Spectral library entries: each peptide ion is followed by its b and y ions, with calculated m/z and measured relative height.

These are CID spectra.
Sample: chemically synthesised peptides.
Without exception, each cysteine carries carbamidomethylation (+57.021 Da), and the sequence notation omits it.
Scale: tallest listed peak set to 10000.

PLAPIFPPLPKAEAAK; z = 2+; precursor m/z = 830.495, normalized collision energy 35
282.181 / 472 = b(3)
289.187 / 115 = y(3)
379.234 / 172 = b(4)
414.253 / 55 = y(8)++
418.230 / 95 = y(4)
462.779 / 57 = y(9)++
489.267 / 107 = y(5)
492.318 / 585 = b(5)
511.306 / 834 = y(10)++
584.840 / 739 = y(11)++
586.366 / 146 = b(11)++
617.362 / 439 = y(6)
639.386 / 4321 = b(6)
641.382 / 216 = y(12)++
689.908 / 8711 = y(13)++
714.414 / 759 = y(7)
721.924 / 282 = b(14)++
725.427 / 2759 = y(14)++
736.439 / 572 = b(7)
757.443 / 397 = b(15)++
781.969 / 508 = y(15)++
924.551 / 770 = y(9)
946.576 / 720 = b(9)
1021.604 / 10000 = y(10)
1043.629 / 137 = b(10)
1168.672 / 1804 = y(11)
1171.724 / 144 = b(11)
1242.761 / 129 = b(12)
1281.757 / 184 = y(12)
1371.803 / 310 = b(13)
1378.809 / 1852 = y(13)
1442.841 / 134 = b(14)
1449.846 / 250 = y(14)
1513.878 / 179 = b(15)
1562.930 / 11 = y(15)

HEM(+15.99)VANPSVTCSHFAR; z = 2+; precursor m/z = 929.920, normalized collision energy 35
393.224 / 224 = y(3)
491.227 / 80 = b(9)++
513.213 / 1676 = b(4)
530.283 / 230 = y(4)
584.250 / 961 = b(5)
617.315 / 468 = y(5)
638.299 / 132 = y(11)++
673.817 / 140 = y(12)++
698.293 / 3066 = b(6)
723.351 / 123 = y(13)++
777.346 / 994 = y(6)
795.345 / 430 = b(7)
796.869 / 548 = y(14)++
878.394 / 2908 = y(7)
882.377 / 1063 = b(8)
977.462 / 1111 = y(8)
981.446 / 854 = b(9)
1064.494 / 395 = y(9)
1161.547 / 10000 = y(10)
1242.524 / 65 = b(11)
1275.590 / 3997 = y(11)
1346.627 / 2993 = y(12)
1445.695 / 684 = y(13)
1466.615 / 438 = b(13)
1592.731 / 1940 = y(14)
1684.721 / 247 = b(15)
1721.773 / 89 = y(15)

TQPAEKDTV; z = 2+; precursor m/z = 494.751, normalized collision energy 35
219.134 / 49 = y(2)
230.114 / 4031 = b(2)
231.632 / 3 = y(4)++
327.166 / 31 = b(3)
328.174 / 7 = b(6)++
331.671 / 7 = y(6)++
334.161 / 13 = y(3)
380.198 / 853 = y(7)++
385.688 / 7 = b(7)++
398.203 / 52 = b(4)
436.211 / 479 = b(8)++
444.227 / 47 = y(8)++
462.256 / 107 = y(4)
527.246 / 110 = b(5)
591.298 / 79 = y(5)
655.341 / 24 = b(6)
662.336 / 74 = y(6)
759.388 / 10000 = y(7)
770.368 / 75 = b(7)
871.416 / 109 = b(8)

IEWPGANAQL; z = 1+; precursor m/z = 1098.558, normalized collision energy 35
331.198 / 12 = y(3)
429.213 / 35 = b(3)
445.241 / 64 = y(4)
516.278 / 42 = y(5)
526.266 / 110 = b(4)
573.299 / 48 = y(6)
583.287 / 66 = b(5)
654.325 / 581 = b(6)
670.352 / 10000 = y(7)
768.367 / 570 = b(7)
839.405 / 1975 = b(8)
856.431 / 8242 = y(8)
967.463 / 2339 = b(9)
985.474 / 101 = y(9)

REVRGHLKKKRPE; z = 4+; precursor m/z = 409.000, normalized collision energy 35
148.060 / 66 = y(1)
181.112 / 78 = b(4)+++
245.113 / 409 = y(2)
262.505 / 37 = y(6)+++
265.158 / 74 = y(4)++
271.164 / 248 = b(4)++
286.151 / 1466 = b(2)
299.675 / 57 = b(5)++
326.198 / 1223 = b(8)+++
329.206 / 2644 = y(5)++
364.893 / 278 = y(9)+++
368.204 / 1006 = b(6)++
368.896 / 2664 = b(9)+++
385.219 / 546 = b(3)
416.926 / 157 = y(10)+++
424.746 / 1295 = b(7)++
449.949 / 10000 = y(11)+++
463.629 / 1151 = b(11)+++
488.794 / 2959 = b(8)++
492.963 / 237 = y(12)+++
495.979 / 416 = b(12)+++
518.325 / 91 = y(8)++
529.309 / 2249 = y(4)
546.835 / 668 = y(9)++
616.889 / 77 = b(10)++
657.404 / 1193 = y(5)
674.420 / 116 = y(11)++
738.942 / 110 = y(12)++
785.499 / 85 = y(6)

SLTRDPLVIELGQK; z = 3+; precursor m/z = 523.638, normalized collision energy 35
147.113 / 13 = y(1)
201.123 / 469 = b(2)
223.142 / 32 = y(4)++
229.640 / 25 = b(4)++
275.171 / 290 = y(2)
287.153 / 97 = b(5)++
287.663 / 97 = y(5)++
302.171 / 51 = b(3)
332.193 / 2308 = y(3)
335.680 / 583 = b(6)++
344.205 / 3613 = y(6)++
392.222 / 2443 = b(7)++
393.740 / 4250 = y(7)++
445.277 / 2312 = y(4)
450.282 / 128 = y(8)++
458.272 / 210 = b(4)
498.298 / 4636 = b(9)++
498.808 / 4636 = y(9)++
556.322 / 226 = y(10)++
562.819 / 2002 = b(10)++
573.299 / 363 = b(5)
574.320 / 4614 = y(5)
619.361 / 3323 = b(11)++
634.372 / 216 = y(11)++
647.872 / 540 = b(12)++
670.352 / 1310 = b(6)
684.896 / 5767 = y(12)++
687.404 / 10000 = y(6)
711.901 / 1925 = b(13)++
741.438 / 27 = y(13)++
783.436 / 4614 = b(7)
786.472 / 4712 = y(7)
882.504 / 3013 = b(8)
899.556 / 50 = y(8)
995.588 / 168 = b(9)
996.609 / 126 = y(9)
1111.636 / 4 = y(10)
1124.631 / 83 = b(10)
1267.737 / 4 = y(11)

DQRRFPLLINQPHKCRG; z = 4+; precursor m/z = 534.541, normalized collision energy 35
174.094 / 99 = y(4)+++
186.103 / 238 = b(4)+++
232.140 / 253 = y(2)
235.126 / 656 = b(5)+++
244.093 / 419 = b(2)
252.131 / 249 = y(6)+++
260.637 / 240 = y(4)++
278.651 / 989 = b(4)++
305.172 / 65 = b(7)+++
329.166 / 1772 = y(5)++
342.866 / 335 = b(8)+++
352.185 / 501 = b(5)++
370.526 / 359 = y(9)+++
377.693 / 3093 = y(6)++
380.561 / 489 = b(9)+++
392.171 / 2849 = y(3)
400.194 / 668 = b(3)
408.221 / 414 = y(10)+++
418.575 / 653 = b(10)+++
441.722 / 800 = y(7)++
457.254 / 967 = b(7)++
461.261 / 1305 = b(11)+++
478.266 / 1317 = y(12)+++
493.612 / 856 = b(12)+++
498.743 / 2001 = y(8)++
513.796 / 3838 = b(8)++
520.266 / 10000 = y(4)
539.299 / 400 = b(13)+++
555.285 / 1986 = y(9)++
556.295 / 1151 = b(4)
570.338 / 4602 = b(9)++
579.323 / 1433 = y(14)+++
581.997 / 2012 = b(14)+++
611.827 / 4534 = y(10)++
627.359 / 4905 = b(10)++
635.341 / 2111 = b(15)+++
657.325 / 2644 = y(5)
668.369 / 961 = y(11)++
687.374 / 2133 = b(16)+++
691.389 / 7021 = b(11)++
703.363 / 502 = b(5)
716.896 / 1854 = y(12)++
754.378 / 5576 = y(6)
790.430 / 837 = y(13)++
800.416 / 346 = b(6)
808.444 / 693 = b(13)++
868.480 / 110 = y(14)++
872.492 / 84 = b(14)++
882.436 / 219 = y(7)
913.500 / 76 = b(7)
946.531 / 21 = y(15)++
952.507 / 34 = b(15)++
996.479 / 260 = y(8)
1010.560 / 107 = y(16)++
1026.584 / 8 = b(8)
1109.563 / 47 = y(9)
1253.711 / 9 = b(10)
1381.770 / 6 = b(11)

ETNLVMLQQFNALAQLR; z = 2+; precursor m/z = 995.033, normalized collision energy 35
288.203 / 174 = y(2)
416.262 / 2014 = y(3)
458.225 / 397 = b(4)
487.299 / 5757 = y(4)
557.293 / 1342 = b(5)
600.383 / 3235 = y(5)
651.370 / 120 = y(11)++
671.420 / 4678 = y(6)
716.890 / 609 = y(12)++
766.424 / 1378 = y(13)++
785.463 / 5571 = y(7)
801.417 / 2690 = b(7)
822.966 / 931 = y(14)++
879.988 / 1172 = y(15)++
929.476 / 3391 = b(8)
930.512 / 826 = y(16)++
932.531 / 6133 = y(8)
1057.535 / 2539 = b(9)
1060.590 / 6572 = y(9)
1188.648 / 6694 = y(10)
1204.603 / 4304 = b(10)
1301.732 / 5791 = y(11)
1318.646 / 1810 = b(11)
1389.683 / 3198 = b(12)
1432.773 / 10000 = y(12)
1502.767 / 5527 = b(13)
1531.841 / 953 = y(13)
1573.804 / 3518 = b(14)
1814.947 / 3506 = b(16)